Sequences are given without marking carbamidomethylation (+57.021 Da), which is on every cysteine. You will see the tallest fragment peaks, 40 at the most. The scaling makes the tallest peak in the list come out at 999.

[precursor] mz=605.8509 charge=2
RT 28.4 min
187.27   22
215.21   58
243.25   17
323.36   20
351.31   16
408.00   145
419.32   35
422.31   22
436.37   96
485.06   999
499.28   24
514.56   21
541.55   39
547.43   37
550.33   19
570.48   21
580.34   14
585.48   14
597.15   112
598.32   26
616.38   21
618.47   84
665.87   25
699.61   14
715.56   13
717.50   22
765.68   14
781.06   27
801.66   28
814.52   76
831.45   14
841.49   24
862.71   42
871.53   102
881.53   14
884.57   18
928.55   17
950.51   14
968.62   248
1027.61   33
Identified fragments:
y3 +PFR	419.32
y4 +K	547.43
y5 +A	618.47
y6 +V	717.50
y7 +P	814.52
y7 2+	408.00
y8 +G	871.53
y8 2+	436.37
y9 +P	968.62
y9 2+	485.06
y10 2+ +L	541.55
a2	215.21
parent-H2O 2+	597.15
Match: ELPGPVAKPFR
Chance of being right: 99%
Mods: none | Chemical formula: C57H91N15O14 | Intensity explained: 79% | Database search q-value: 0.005 | Measured neutral mass: 1209.687 Da | Order not shown by the fragments: P9-R11

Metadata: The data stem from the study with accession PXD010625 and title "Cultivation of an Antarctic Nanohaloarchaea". The peptides result from digestion with trypsin. MS used: Orbitrap Fusion Lumos. Fragments were measured at unit resolution, so match them within 0.5 m/z.